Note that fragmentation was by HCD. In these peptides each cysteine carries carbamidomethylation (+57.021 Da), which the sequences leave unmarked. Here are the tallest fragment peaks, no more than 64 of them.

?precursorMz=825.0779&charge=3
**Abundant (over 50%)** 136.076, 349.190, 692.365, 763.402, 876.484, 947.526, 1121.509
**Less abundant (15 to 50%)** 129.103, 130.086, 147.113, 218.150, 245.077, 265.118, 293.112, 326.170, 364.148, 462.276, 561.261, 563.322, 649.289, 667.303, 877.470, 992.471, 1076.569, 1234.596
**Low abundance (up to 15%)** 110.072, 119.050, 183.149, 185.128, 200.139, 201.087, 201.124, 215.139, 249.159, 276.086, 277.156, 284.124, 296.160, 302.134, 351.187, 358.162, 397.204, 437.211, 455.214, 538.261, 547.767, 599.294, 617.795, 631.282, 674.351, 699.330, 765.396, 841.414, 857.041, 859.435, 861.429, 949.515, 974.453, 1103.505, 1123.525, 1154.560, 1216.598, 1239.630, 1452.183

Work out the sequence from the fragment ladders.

Charge 3+ and m/z 825.0779 put the neutral mass of the precursor at 2472.212 Da.

y series, read from the C-terminus, starting from water plus a proton (19.018):
y1 147.113: +128.095 = K
y2 218.150: +71.037 = A
y3 349.190: +131.040 = M
y4 462.276: +113.086 = L/I
y5 563.322: +101.046 = T
y6 692.365: +129.043 = E
y7 763.402: +71.037 = A
y8 876.484: +113.082 = L/I
y9 947.526: +71.042 = A
y10 1076.569: +129.043 = E
y11 1239.630: +163.061 = Y
Last y ion to MH+: 1233.59 = a gap (residues unknown)

b ions in order from the N-terminus, measured from a proton (1.007):
b2 201.087: +200.080 = maybe A + E; order not shown
b4 437.211: +236.124 = maybe H + V; order not shown
b5 538.261: +101.050 = T
b6 667.303: +129.042 = E
b(n) 992.471: +325.168 = a gap (residues unknown)
b(n) 1121.509: +129.038 = E
b(n) 1234.596: +113.087 = L/I

Together the steps give <200.080><236.124>TE<325.168>ELYEALAETLMAK, with each open stretch written as its mass. Read L as L or I.

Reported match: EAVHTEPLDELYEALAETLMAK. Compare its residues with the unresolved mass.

EA accounts for the 200.080 gap (calc. 200.080).
VH accounts for the 236.124 gap (calc. 236.127).
PLD accounts for the 325.168 gap (calc. 325.164).
Calculated mass 2472.209 Da; observed 2472.212 Da.

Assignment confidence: 0.99
Ions assigned: imm. H at 110.072, y1-H2O at 129.103, y1-NH3 at 130.086, imm. Y at 136.076, y1 at 147.113, int(AL) at 185.128, y2-H2O at 200.139, b2 at 201.087, y2-NH3 at 201.124, int(TL) at 215.139, y2 at 218.150, int(DE) at 245.077, int(LY-CO) at 249.159, int(YE-CO) at 265.118, int(LY) at 277.156, int(AET-H2O) at 284.124, int(YE) at 293.112, int(AET) at 302.134, int(PLD) at 326.170, y3 at 349.190, int(LDE) at 358.162, int(YEA) at 364.148, b4 at 437.211, int(EPLD) at 455.214, y4 at 462.276, b5 at 538.261, b10++ at 561.261, y5 at 563.322, b11++ at 617.795, b6-H2O at 649.289, b6 at 667.303, y6-H2O at 674.351, y6 at 692.365, b12++ at 699.330, y7 at 763.402, b8-H2O at 859.435, y8 at 876.484, y9 at 947.526, b9-H2O at 974.453, b9 at 992.471, y10 at 1076.569, b10-H2O at 1103.505, b10 at 1121.509, b11-H2O at 1216.598, b11 at 1234.596, y11 at 1239.630